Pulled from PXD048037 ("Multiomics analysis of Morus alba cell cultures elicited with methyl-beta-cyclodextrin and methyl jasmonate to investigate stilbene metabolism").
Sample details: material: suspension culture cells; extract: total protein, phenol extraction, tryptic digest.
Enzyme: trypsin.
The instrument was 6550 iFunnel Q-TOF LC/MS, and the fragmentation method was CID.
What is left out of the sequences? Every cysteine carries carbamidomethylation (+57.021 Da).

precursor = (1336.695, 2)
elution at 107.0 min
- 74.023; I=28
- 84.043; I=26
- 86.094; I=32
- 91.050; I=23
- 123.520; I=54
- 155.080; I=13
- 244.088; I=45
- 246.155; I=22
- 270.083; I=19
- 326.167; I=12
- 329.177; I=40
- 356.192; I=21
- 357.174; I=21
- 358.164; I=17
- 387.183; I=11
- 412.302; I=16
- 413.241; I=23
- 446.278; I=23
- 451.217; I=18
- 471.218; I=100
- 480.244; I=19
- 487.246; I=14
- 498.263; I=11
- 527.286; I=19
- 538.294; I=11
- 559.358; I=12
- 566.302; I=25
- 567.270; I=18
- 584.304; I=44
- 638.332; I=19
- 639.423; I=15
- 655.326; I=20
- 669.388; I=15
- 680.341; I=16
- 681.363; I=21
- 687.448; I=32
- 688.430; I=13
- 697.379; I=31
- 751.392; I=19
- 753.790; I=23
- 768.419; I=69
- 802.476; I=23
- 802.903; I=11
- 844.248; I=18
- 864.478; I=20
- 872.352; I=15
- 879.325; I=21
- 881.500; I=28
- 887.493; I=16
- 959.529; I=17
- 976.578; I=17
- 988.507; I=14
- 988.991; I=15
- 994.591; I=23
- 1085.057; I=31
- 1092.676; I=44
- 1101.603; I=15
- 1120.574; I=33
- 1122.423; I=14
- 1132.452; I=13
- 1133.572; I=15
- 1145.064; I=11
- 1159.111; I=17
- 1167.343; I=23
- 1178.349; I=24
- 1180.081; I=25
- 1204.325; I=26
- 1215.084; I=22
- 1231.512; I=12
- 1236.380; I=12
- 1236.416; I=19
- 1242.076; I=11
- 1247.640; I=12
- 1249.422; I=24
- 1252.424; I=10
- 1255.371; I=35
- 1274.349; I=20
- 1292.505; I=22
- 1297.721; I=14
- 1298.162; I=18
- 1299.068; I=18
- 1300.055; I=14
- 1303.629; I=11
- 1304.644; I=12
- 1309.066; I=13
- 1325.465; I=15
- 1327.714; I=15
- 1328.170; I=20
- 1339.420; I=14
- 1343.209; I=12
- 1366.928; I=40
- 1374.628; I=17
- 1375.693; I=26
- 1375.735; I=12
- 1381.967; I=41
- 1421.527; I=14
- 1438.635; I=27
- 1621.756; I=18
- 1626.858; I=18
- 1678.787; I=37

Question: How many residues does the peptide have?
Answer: 24 residues in total.

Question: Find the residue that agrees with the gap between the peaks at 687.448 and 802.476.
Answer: Taking the difference yields 115.028, in agreement with aspartate (D), residue mass 115.027.

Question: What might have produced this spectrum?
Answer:
1. NLQDIIAILGMDELSEDDKLTVAR (99%)

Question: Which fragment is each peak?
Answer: 246.155 -> y2 +AR, 446.278 -> y4 +TV, 559.358 -> y5 +L, 687.448 -> y6 +K, 802.476 -> y7 +D, 1133.572 -> y10 +SED, 1375.693 -> y12 +EL, 1621.756 -> y14 +MD, 1678.787 -> y15 +G, 988.507 -> y18^2+ +AIL, 1101.603 -> y20^2+ +II, 1159.111 -> y21^2+ +D, 356.192 -> b3 +NLQ, 471.218 -> b4 +D, 584.304 -> b5 +I, 697.379 -> b6 +I, 768.419 -> b7 +A, 881.500 -> b8 +I, 994.591 -> b9 +L, 1626.858 -> b15, 566.302 -> b5-H2O, 567.270 -> b5-NH3, 751.392 -> b7-NH3, 864.478 -> b8-NH3, 976.578 -> b9-H2O, 669.388 -> a6, 1327.714 -> precursor-H2O^2+, 1328.170 -> precursor-NH3^2+, 357.174 -> int. LQD, 413.241 -> int. DIIA, 84.043 -> immonium E-H2O, 86.094 -> immonium L/I

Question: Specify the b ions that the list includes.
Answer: b3, b4, b5, b6, b7, b8, b9 and b15.